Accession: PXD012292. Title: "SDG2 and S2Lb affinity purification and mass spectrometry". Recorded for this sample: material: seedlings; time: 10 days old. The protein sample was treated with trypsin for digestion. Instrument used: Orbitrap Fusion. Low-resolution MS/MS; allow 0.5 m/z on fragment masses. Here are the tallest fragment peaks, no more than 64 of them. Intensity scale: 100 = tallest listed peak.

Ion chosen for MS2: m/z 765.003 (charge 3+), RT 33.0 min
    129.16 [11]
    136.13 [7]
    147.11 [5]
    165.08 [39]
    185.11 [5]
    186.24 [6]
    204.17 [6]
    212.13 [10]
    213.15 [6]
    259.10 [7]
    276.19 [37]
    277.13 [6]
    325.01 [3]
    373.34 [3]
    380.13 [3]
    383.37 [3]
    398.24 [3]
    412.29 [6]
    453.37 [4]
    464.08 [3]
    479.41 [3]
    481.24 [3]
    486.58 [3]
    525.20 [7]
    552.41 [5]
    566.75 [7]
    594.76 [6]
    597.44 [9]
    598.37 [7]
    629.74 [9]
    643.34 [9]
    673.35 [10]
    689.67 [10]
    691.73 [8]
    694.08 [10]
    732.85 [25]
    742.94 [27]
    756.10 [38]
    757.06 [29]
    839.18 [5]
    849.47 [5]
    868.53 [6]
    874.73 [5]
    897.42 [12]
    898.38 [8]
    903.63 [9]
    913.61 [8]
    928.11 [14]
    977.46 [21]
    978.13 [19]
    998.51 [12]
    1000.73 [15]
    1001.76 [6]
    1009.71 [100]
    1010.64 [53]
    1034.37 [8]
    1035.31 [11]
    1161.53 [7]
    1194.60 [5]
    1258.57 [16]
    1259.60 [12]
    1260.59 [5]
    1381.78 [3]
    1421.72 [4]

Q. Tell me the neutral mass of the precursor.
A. It is 2291.987 Da, since (m/z − 1.00728) × 3 gives that value.

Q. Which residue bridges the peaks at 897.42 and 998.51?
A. gap=101.09; residue=threonine (T); residue mass=101.05

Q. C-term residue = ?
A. Lysine [K].

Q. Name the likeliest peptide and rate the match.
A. M[Oxidation]QPDAQGKYPYTGSLDC[Carbamidomethyl]AM[Oxidation]K
Confidence: almost certain

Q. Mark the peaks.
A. 1009.71 y18 2+ | 276.19 b2 or y2-H2O | 1258.57 y11 | 1000.73 b18 2+ or y18-H2O 2+ | 897.42 y8 | 1259.60 y11 iso1 | 998.51 y9 | 1035.31 b9 | 129.16 y1-H2O | 673.35 y18 3+ | 629.74 y11 2+ | 903.63 y16 2+ | 898.38 y8 iso1 | 525.20 y4 | 566.75 b10 2+ | 259.10 b2-NH3 | 136.13 imm(Y) | 1161.53 y10 | 147.11 y1 | 1421.72 y12 | 373.34 b3

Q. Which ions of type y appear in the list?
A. y1, y4, y8, y9, y10, y11, y12, y16 and y18.